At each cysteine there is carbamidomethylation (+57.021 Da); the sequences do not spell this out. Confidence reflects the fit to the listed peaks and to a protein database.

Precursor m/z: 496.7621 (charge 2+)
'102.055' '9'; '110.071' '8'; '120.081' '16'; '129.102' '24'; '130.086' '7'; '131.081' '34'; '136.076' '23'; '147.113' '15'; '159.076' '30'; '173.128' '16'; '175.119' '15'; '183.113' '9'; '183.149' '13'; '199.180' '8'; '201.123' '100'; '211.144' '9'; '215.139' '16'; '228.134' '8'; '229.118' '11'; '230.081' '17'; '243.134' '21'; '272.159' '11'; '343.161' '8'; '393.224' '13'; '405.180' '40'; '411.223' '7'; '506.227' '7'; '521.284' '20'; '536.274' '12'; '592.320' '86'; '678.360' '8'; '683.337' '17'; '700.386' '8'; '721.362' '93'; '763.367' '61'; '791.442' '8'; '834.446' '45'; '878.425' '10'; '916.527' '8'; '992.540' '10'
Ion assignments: 175.12 y1 +R | 393.22 y3 +FA | 521.28 y4 +Q | 592.32 y5 +A | 721.36 y6 +E | 834.45 y7 +L | 159.08 b2 +SA | 272.16 b3 +L | 131.08 a2 | 215.14 internal-LE-CO | 243.13 internal-LE | 102.06 imm E | 120.08 imm F
Peptide: SALEAQFAR (99%)
Mods: none
Formula: C43H69N13O14
Theoretical neutral mass: 991.5087 Da
Precursor error: +1.0 ppm
Intensity explained: 46%
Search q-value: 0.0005
Measured neutral mass: 991.510 Da

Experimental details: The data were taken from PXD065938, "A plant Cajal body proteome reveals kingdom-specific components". Origin (species): Nicotiana benthamiana. The sample: material: leaf nuclear fractions and isolated Cajal bodies; extract: fluorescence-activated sorted nuclei and particles, crosslink reversed; method: label-free, Orbitrap Exploris 480, top20 HCD; pooled peak list. Proteolytic enzyme: trypsin. Charge deconvolution was applied to those fragments whose charge was readable.